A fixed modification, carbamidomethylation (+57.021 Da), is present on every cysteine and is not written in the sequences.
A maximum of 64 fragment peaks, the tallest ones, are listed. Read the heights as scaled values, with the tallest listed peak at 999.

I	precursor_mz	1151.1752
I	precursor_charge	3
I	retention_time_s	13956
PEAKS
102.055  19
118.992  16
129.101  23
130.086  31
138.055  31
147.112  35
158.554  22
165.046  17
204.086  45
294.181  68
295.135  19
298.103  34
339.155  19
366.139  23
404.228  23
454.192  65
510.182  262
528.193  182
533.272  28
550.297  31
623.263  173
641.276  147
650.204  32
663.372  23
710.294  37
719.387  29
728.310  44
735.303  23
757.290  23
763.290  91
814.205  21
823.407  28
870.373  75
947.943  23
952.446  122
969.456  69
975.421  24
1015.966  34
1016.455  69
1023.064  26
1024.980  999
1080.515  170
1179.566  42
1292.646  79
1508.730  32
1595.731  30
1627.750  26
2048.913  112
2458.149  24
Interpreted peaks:
147.11,y1 +K
294.18,y2 +F
550.30,y4 +QQ
663.37,y5 +L
823.41,y6 +C
952.45,y7 +E
1080.52,y8 +Q
1179.57,y9 +V
1292.65,y10 +L
1508.73,y12 +SE
947.94,y16(2+)
1024.98,y18(2+) +PG
298.10,b3 +(pyro)-QGE
528.19,b5 +ET
641.28,b6 +L
728.31,b7 +S
129.10,y1-18
130.09,y1-17
404.23,y3-18
533.27,y4-17
1015.97,y18-18(2+)
1016.46,y18-17(2+)
510.18,b5-18
623.26,b6-18
710.29,b7-18
454.19,int PGPSD
102.06,imm(E)
ID: (pyro)-QGEETLSCSEEGLPGPSDSSELVQECLQQFK 99%
Modifications: cyclisation to pyroglutamate on the N-terminus; Calculated monoisotopic mass: 3450.5079 Da; Precursor mass error: -1.2 ppm; Matched intensity: 78%; Bond coverage: 16 of 30; Source protein: Hexokinase-3 (HK3, P52790); Protein positions: 11-41; Observed mass: 3450.504 Da; Stretches of unproven order: Q1-E3, E4-T5, C8-L13, P14-G15, P16-S19, S20-E21

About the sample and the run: This sample is of Homo sapiens origin. Conditions of this sample: fraction: 02. Digested with trypsin. Method used for fragmentation: HCD.